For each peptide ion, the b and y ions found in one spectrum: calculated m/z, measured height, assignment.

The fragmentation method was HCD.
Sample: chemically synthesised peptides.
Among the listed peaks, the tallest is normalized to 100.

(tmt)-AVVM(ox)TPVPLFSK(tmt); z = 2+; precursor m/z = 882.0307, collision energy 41
    301.207 [78] = b(1)
    376.276 [26] = y(1)
    400.276 [85] = b(2)
    463.308 [31] = y(2)
    499.344 [55] = b(3)
    610.376 [32] = y(3)
    646.380 [13] = b(4)
    723.460 [5] = y(4)
    747.427 [8] = b(5)
    820.513 [100] = y(5)
    919.581 [4] = y(6)
    943.548 [3] = b(7)
    1016.634 [38] = y(7)
    1117.682 [6] = y(8)
    1300.754 [1] = b(10)

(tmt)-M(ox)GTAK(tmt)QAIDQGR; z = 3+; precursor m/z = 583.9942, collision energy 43
    175.119 [21] = y(1)
    232.140 [4] = y(2)
    360.199 [100] = y(3)
    377.206 [2] = b(1)
    475.226 [5] = y(4)
    482.289 [2] = b(5)^2
    546.318 [3] = b(6)^2
    572.835 [3] = y(8)^2
    581.836 [2] = b(7)^2
    588.310 [3] = y(5)
    608.354 [19] = y(9)^2
    658.878 [3] = y(10)^2
    659.347 [5] = y(6)
    687.389 [21] = y(11)^2
    695.892 [1] = b(9)^2
    787.406 [3] = y(7)
    788.432 [2] = b(11)^2

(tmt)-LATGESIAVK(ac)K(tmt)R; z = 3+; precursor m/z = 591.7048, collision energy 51
    175.119 [89] = y(1)
    266.692 [2] = y(2)^2
    343.254 [100] = b(1)
    351.745 [2] = y(3)^2
    401.279 [3] = y(4)^2
    414.291 [67] = b(2)
    436.798 [3] = y(5)^2
    493.340 [2] = y(6)^2
    515.339 [59] = b(3)
    532.377 [9] = y(2)
    536.856 [4] = y(7)^2
    572.361 [47] = b(4)
    701.403 [67] = b(5)
    788.435 [50] = b(6)
    801.551 [7] = y(4)
    872.588 [13] = y(5)
    901.519 [9] = b(7)
    972.556 [8] = b(8)
    985.672 [3] = y(6)
    1072.704 [9] = y(7)
    1258.768 [8] = y(9)

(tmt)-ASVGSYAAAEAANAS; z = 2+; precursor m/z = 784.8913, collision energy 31
    177.087 [5] = y(2)
    291.130 [7] = y(3)
    301.207 [7] = b(1)
    362.167 [5] = y(4)
    388.239 [5] = b(2)
    487.308 [19] = b(3)
    544.329 [9] = b(4)
    631.361 [23] = b(5)
    794.425 [47] = b(6)
    865.462 [84] = b(7)
    936.499 [100] = b(8)
    1007.536 [58] = b(9)
    1136.578 [49] = b(10)
    1207.616 [26] = b(11)
    1278.653 [14] = b(12)